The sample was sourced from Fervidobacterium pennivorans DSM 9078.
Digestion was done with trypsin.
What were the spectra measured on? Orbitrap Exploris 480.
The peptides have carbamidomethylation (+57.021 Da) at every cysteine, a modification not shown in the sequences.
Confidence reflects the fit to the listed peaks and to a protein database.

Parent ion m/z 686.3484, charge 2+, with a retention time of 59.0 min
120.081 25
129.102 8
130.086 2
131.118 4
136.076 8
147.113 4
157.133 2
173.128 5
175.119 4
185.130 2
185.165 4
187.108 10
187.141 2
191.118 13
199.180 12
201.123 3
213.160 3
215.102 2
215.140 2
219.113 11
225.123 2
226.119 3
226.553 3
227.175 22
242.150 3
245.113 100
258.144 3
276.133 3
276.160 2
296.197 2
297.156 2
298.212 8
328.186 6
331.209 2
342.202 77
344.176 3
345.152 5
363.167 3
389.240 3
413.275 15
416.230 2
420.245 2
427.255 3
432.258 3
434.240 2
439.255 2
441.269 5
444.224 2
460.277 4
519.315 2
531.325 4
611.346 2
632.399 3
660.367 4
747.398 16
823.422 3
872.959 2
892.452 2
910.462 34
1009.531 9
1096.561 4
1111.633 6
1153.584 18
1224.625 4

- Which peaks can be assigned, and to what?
  * 175.119 = y1
* 331.209 = y3
* 432.258 = y4
* 531.325 = y5
* 660.367 = y6
* 747.398 = y7
* 910.462 = y8
* 1009.531 = y9
* 1096.561 = y10
* 1153.584 = y11
* 1224.625 = y12
* 219.113 = b2
* 276.133 = b3
* 363.167 = b4
* 892.452 = y8-H2O
* 345.152 = b4-H2O
* 444.224 = b5-H2O
* 191.118 = a2
* 258.144 = int VTG
* 120.081 = imm(F)
* 136.076 = imm(Y)

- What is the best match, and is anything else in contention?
  FAGSVYSEVTGVR
Reliability: very strong

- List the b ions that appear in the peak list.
  b2, b3 and b4.

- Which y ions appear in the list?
  y1, y3, y4, y5, y6, y7, y8, y9, y10, y11 and y12.

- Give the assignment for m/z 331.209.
  What appears at m/z 331.209 is y3, namely the last 3 residues (GVR), charge 1+.

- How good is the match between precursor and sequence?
  The calculated m/z comes out at 686.3488, for an error of -0.6 ppm.